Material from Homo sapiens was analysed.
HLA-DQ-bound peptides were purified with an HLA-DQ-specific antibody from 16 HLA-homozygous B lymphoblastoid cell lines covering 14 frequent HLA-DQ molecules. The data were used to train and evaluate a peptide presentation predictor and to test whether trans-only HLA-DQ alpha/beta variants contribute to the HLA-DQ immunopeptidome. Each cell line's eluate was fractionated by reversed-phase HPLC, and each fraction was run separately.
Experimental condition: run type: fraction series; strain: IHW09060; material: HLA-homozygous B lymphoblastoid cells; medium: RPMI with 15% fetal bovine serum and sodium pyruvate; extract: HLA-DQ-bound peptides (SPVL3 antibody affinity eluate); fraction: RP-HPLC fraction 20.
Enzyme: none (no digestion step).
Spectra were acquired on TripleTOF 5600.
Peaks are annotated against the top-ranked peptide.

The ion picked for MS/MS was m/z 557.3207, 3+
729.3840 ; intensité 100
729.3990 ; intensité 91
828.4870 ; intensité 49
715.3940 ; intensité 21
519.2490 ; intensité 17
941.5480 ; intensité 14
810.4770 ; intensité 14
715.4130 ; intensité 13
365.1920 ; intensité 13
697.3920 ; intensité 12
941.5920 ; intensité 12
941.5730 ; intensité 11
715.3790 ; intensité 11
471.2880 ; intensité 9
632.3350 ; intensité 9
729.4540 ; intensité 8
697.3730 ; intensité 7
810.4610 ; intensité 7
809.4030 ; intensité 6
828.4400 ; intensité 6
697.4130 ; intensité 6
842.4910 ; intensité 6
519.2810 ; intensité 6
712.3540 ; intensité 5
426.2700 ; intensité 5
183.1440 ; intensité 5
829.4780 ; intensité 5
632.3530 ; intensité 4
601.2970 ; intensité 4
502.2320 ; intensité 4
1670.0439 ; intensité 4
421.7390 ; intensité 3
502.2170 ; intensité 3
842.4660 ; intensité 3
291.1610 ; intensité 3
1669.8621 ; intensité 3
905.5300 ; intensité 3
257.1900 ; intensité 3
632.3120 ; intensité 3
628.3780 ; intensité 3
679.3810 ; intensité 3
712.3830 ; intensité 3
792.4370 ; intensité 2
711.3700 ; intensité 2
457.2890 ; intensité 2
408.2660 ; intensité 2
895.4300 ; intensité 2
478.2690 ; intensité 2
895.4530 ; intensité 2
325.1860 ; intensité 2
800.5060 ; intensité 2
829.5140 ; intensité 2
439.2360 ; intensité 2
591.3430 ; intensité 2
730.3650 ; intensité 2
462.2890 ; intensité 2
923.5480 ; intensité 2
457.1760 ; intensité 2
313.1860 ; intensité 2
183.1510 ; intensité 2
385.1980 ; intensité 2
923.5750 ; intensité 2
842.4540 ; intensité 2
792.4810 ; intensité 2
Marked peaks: 729.3840 y(7); 828.4870 b(8); 715.3940 b(7); 519.2490 y(5); 810.4770 b(8)-H2O; 365.1920 y(7)++; 697.3920 b(7)-H2O; 941.5730 b(9); 471.2880 b(9)++; 632.3350 y(6); 712.3540 y(7)-NH3; 426.2700 b(4); 829.4780 b(8) isotope; 502.2320 y(5)-NH3; 421.7390 y(8)++; 842.4660 y(8); 291.1610 y(3); 628.3780 b(6); 679.3810 y(13)++; 711.3700 y(7)-H2O; 408.2660 b(4)-H2O; 478.2690 y(9)++; 325.1860 int(PIN); 462.2890 b(9)-H2O++; 923.5480 b(9)-H2O; 313.1860 b(3)
Potential peptides:
* SPKITTSLLPINNGSK (prob. 99%)
PTMs: none | Molecular formula: C73H128N20O24 | Calculated mass: 1668.9410 Da | Matched intensity: 54% | Bond coverage: 9 of 15 | Protein match: Sorting nexin-1 (SNX1, Q13596) | Organism: Homo sapiens | Precursor neutral mass: 1668.940 Da